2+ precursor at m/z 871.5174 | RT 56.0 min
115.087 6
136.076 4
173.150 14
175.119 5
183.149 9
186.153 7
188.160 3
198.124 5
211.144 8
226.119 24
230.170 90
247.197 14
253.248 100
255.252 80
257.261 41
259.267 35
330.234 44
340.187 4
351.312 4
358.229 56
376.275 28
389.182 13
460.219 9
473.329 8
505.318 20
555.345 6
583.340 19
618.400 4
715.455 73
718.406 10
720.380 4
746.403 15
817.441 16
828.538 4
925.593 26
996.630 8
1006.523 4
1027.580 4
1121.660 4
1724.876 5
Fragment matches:
376.28: y1
505.32: y2
618.40: y3
715.46: y4
828.54: y5
925.59: y6
996.63: y7
358.23: b1
583.34: b3
746.40: b4
817.44: b5
1027.58: b7
330.23: a1
555.35: a3
718.41: a4
340.19: internal-PIE
389.18: internal-PQY
460.22: internal-PQYA
136.08: Imm-Y
230.17: whole tag
Putative peptide: [+229.1629]-QPQYAPLPIEK[+229.1629], confident
Modified residues: a TMT 6/10/11-plex tag on the N-terminus and a TMT 6/10/11-plex tag on K11
Monoisotopic mass: 1741.0180 Da
Precursor error: +1.3 ppm
Explained intensity: 54%
Protein match: ATP synthase subunit alpha, mitochondrial (ATPA, P05493)
Protein positions: 433-443
Neutral mass: 1741.020 Da

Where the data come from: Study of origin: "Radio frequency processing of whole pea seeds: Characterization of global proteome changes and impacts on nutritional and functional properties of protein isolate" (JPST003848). The analysed material came from Lathyrus oleraceus subsp. oleraceus. Recorded for this sample: material: seed protein isolate. Proteolysis: trypsin. The experiment used Q Exactive as its mass spectrometer.